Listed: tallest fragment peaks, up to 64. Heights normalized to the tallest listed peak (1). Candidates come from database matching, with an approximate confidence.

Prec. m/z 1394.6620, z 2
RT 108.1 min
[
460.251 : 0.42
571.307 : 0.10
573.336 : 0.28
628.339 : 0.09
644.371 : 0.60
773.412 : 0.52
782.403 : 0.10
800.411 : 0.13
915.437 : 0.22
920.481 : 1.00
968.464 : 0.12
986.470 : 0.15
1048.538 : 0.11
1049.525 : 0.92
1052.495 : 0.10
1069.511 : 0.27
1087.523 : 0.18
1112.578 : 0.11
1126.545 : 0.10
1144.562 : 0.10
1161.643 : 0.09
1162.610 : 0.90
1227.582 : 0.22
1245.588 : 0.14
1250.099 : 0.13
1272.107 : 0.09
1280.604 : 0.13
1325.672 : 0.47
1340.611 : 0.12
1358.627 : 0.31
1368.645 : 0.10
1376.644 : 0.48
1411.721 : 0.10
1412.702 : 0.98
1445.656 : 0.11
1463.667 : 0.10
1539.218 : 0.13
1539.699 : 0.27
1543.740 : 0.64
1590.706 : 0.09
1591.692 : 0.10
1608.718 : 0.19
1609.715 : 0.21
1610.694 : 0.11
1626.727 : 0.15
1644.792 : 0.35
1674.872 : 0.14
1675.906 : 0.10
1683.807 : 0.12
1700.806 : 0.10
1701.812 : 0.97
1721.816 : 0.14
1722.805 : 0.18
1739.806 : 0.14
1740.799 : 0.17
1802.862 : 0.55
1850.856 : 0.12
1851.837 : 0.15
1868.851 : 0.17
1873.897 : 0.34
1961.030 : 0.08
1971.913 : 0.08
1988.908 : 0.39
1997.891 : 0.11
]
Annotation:
460.251  y4
571.307  b5
573.336  y5
644.371  y6
773.412  y7
782.403  b7-H2O
800.411  b7
915.437  b8
920.481  y8
968.464  b9-H2O
986.470  b9
1049.525  y9
1069.511  b10-H2O
1087.523  b10
1126.545  b11-H2O
1162.610  y10
1227.582  b12-H2O
1245.588  b12
1272.107  y23-NH3^2
1280.604  y23^2
1325.672  y11
1358.627  b13-H2O
1376.644  b13
1412.702  y12
1445.656  b14-H2O
1463.667  b14
1543.740  y13
1608.718  b15-H2O
1609.715  b15-NH3
1626.727  b15
1644.792  y14
1683.807  y15-H2O
1701.812  y15
1721.816  b16-H2O
1722.805  b16-NH3
1739.806  b16
1740.799  b16+i
1802.862  y16
1850.856  b17-H2O
1851.837  b17-NH3
1868.851  b17
1873.897  y17
1971.913  y18-NH3
1988.908  y18
1997.891  b18-H2O
Assignment: IDQTLTQDATGTMSYLQ(+0.98)FEALGLDR
Conf.: 0.99
Competing matches: none close
Modifications: deamidation on Q17
Formula: C120H190N30O44S
Monoisotopic mass: 2787.3273 Da
Precursor neutral mass: 2787.309 Da
Order taken from the database: I1-D2, Q3-L5, T6-Q7, G22-R25

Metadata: Protein cleavage by trypsin. Fragmentation: CID; instrument: LTQ Orbitrap Velos.